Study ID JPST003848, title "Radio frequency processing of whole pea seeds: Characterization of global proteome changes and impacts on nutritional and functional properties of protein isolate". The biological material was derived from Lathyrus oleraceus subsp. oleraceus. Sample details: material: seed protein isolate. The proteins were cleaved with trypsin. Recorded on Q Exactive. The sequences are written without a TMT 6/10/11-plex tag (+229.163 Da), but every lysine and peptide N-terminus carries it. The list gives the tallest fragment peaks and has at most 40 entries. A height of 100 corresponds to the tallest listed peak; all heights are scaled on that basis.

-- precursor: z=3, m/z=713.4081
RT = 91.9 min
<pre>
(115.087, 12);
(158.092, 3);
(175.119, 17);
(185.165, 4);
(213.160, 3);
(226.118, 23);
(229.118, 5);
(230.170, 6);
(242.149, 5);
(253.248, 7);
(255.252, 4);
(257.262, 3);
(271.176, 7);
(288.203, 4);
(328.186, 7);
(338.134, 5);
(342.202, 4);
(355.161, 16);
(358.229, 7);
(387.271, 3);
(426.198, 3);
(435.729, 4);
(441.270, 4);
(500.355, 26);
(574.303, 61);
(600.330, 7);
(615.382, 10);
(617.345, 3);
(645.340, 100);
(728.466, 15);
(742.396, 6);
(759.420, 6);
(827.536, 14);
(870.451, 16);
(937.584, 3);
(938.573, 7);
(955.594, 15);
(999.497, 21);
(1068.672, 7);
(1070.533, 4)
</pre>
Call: QTDAPQEALQVLDIVLR
Confidence: near certain, 99%
Elemental formula: C91[13C]4H161N24[15N]O30
Monoisotopic mass: 2137.1946 Da
Precursor error: +3.7 ppm
Explained intensity: 90%
Cleavages seen: 15 of 16
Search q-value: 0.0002
Observed mass: 2137.202 Da
Stretches of unproven order: T2-D3
Assigned peaks:
  158.092 y_1-NH3
  175.119 y_1
  185.165 int. VL-CO
  213.160 int. VL
  226.118 int. PQ
  229.118 int. LD
  230.170 whole tag
  242.149 int. LQ
  271.176 y_2-NH3
  288.203 y_2
  328.186 int. VLD
  342.202 int. LDI
  355.161 int. PQE
  358.229 b_1
  387.271 y_3
  426.198 int. APQE
  441.270 b_2-H2O
  500.355 y_4
  574.303 b_3
  615.382 y_5
  617.345 a_4
  645.340 b_4
  728.466 y_6
  742.396 b_5
  827.536 y_7
  870.451 b_6
  937.584 y_8-H2O
  938.573 y_8-NH3
  955.594 y_8
  999.497 b_7
  1068.672 y_9
  1070.533 b_8